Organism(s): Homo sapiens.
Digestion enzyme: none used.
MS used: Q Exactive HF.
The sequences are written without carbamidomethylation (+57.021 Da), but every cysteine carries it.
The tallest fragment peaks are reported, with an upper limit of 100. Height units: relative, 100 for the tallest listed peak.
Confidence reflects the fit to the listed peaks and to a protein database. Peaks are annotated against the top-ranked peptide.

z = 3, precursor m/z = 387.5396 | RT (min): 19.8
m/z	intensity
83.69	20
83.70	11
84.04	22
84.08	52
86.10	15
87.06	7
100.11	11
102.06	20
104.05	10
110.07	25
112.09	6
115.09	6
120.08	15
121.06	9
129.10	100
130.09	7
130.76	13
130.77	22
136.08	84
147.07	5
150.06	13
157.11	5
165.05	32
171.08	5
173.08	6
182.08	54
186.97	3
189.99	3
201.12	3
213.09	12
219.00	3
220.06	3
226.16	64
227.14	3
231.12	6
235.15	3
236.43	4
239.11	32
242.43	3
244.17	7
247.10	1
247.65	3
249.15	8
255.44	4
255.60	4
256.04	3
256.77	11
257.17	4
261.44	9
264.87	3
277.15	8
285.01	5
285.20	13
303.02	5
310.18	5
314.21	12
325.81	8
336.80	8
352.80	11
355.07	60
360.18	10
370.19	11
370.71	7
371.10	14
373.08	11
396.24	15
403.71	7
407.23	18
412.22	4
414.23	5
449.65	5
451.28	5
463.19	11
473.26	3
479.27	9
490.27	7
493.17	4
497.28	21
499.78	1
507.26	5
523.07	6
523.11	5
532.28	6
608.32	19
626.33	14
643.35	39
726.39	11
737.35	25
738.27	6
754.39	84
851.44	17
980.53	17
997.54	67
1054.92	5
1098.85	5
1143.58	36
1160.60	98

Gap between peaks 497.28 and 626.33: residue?
That is a gap of 129.05, so it matches glutamate (E) (residue mass 129.04).

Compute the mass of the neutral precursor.
1159.597 Da, i.e. (m/z − 1.00728) × 3.

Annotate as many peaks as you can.
| m/z | ion |
|---|---|
| 84.04 | immonium E-H2O |
| 84.08 | immonium K-NH3 |
| 102.06 | immonium E |
| 112.09 | immonium R-NH3 |
| 136.08 | immonium Y |
| 182.08 | y1 |
| 249.15 | b4++ |
| 285.20 | b2 |
| 310.18 | y2 |
| 407.23 | y3 |
| 479.27 | b4-H2O |
| 490.27 | b8++ |
| 497.28 | b4 |
| 608.32 | b5-H2O |
| 626.33 | b5 |
| 726.39 | a6 |
| 754.39 | b6 |
| 851.44 | b7 |
| 1160.60 | parent |

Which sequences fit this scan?
RKPDEQPKY
Certainty: very strong, 99%

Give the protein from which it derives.
Sodium channel protein type 8 subunit alpha (SCN8A, Q9UQD0), residues 1426 to 1434.

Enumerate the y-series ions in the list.
y1, y2 and y3.

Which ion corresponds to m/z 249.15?
The identity of the m/z 249.15 peak is b4++: the first 4 residues (RKPD), charge 2+.